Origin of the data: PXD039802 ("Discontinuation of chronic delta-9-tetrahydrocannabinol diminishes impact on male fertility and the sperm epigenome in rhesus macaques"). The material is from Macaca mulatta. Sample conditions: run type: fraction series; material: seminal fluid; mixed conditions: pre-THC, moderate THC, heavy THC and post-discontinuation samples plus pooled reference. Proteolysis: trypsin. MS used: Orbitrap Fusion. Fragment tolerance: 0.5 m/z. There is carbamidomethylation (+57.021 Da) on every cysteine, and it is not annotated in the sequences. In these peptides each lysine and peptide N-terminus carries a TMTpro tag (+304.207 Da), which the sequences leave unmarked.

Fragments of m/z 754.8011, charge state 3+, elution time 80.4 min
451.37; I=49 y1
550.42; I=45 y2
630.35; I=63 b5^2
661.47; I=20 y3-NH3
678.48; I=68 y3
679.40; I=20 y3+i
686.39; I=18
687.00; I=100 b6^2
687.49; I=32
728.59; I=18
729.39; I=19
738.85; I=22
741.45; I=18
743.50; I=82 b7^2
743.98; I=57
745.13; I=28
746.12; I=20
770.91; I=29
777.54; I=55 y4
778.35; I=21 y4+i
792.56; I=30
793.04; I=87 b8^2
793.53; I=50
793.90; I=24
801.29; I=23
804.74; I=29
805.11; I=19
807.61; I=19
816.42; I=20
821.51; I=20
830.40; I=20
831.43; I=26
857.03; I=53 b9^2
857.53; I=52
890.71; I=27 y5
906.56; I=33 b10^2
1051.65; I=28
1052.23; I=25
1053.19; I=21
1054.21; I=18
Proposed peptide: KCAYQILVQVK
Confidence in the match: 0.99
Error: +2.8 ppm | Explained intensity: 51% | Cleavages seen: 6 of 10 | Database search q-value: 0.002